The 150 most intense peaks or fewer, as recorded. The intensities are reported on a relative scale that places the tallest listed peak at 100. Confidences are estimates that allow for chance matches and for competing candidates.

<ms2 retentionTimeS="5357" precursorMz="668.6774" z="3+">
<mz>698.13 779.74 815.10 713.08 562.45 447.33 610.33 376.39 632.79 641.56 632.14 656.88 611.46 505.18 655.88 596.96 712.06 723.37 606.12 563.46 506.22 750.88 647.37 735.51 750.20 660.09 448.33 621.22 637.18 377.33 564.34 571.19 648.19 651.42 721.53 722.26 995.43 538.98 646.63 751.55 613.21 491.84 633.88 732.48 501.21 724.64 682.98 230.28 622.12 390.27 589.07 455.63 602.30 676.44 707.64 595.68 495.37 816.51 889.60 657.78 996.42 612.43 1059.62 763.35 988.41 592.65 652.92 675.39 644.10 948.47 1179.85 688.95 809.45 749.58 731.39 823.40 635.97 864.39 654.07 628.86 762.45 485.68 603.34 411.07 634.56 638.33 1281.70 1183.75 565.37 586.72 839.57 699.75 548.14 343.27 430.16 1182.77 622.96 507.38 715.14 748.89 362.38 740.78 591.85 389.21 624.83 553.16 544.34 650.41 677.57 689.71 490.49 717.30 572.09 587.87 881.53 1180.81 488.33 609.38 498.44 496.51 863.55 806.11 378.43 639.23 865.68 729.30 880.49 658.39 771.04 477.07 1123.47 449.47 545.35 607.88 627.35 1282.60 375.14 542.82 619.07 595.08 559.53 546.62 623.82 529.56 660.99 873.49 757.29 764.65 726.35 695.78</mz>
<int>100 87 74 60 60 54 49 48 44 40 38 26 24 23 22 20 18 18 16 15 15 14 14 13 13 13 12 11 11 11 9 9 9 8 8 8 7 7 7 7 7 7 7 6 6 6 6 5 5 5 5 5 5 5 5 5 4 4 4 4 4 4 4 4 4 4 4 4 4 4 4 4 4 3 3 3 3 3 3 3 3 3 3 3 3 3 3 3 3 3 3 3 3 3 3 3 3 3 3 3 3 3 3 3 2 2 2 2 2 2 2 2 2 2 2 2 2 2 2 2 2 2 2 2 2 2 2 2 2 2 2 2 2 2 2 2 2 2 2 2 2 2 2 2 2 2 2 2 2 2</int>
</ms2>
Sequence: (+229.16)-EEC(+57.02)SPYQSALYAK(+229.16)
Match confidence: confident
Modified residues: a TMT 6/10/11-plex tag on the N-terminus, carbamidomethylation on C3 and a TMT 6/10/11-plex tag on K13
Matched intensity: 48%
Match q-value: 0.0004
Source protein: CUB domain-containing protein (PAPYR_4106, A0ABQ8UKI4)
Location: 167-179
Species: Paratrimastix pyriformis
Measured neutral mass: 2003.010 Da
Peak annotations:
- y1, 376.39
- y1 M+1, 377.33
- y2, 447.33
- y2 M+1, 448.33
- b2, 488.33
- y7 2+, 505.18
- b7 2+, 562.45
- b8-H2O 2+, 596.96
- b8 2+, 606.12
- y3, 610.33
- y3 M+1, 611.46
- b9 2+, 641.56
- b10 2+, 698.13
- y4, 723.37
- b4, 735.51
- b11 2+, 779.74
- b12 2+, 815.10
- y6, 881.53
- b6, 995.43
- b6 M+1, 996.42
- b7, 1123.47
- b9, 1281.70
- b9 M+1, 1282.60

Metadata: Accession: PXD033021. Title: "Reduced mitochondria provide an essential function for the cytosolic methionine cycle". The sample was sourced from Paratrimastix pyriformis. Sample details: material: cells; tmt channels: differential centrifugation subcellular fractions (LOPIT). The sample was digested using trypsin. Peptides were fragmented with CID and the spectra were recorded on Orbitrap Fusion. Fragment tolerance: 0.5 m/z.